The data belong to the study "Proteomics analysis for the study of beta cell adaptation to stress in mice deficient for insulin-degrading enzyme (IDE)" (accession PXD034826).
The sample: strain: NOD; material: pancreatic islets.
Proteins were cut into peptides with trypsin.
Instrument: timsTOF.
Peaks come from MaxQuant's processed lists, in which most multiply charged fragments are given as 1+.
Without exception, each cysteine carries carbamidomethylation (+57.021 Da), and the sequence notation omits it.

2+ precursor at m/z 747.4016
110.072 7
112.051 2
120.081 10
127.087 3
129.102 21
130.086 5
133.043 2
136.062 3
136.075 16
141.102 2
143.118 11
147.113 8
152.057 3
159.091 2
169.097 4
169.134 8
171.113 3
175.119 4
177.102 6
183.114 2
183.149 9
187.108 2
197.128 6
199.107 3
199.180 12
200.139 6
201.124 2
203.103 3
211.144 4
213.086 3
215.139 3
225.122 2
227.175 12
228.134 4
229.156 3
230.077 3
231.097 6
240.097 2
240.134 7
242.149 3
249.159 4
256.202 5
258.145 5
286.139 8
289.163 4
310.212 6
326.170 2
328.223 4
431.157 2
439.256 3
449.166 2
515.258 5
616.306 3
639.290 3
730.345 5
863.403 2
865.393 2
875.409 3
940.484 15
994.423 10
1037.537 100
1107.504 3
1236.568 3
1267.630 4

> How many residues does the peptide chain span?
Number of residues: 13.

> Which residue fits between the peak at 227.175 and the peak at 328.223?
The residue mass of threonine (T) is 101.048, which matches the gap of 101.048.

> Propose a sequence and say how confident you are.
LLTEPPLNTPENR [0.99]

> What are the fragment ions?
y1 at 175.119; y2 at 289.163; y4 at 515.258; y5 at 616.306; y6 at 730.345; y8 at 940.484; y9 at 1037.537; y11 at 1267.630; b2 at 227.175; b3 at 328.223; b3-H2O at 310.212; b4-H2O at 439.256; a2 at 199.180; int TP-CO at 171.113; int PL-CO at 183.149; int LT-H2O at 197.128; int TP at 199.107; int LN-CO at 200.139; int TE-CO at 203.103; int PL at 211.144; int TE-H2O at 213.086; int LT at 215.139; int LN at 228.134; int TE at 231.097

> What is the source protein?
Actin-related protein 3 (Actr3, Q99JY9), residues 111 to 123.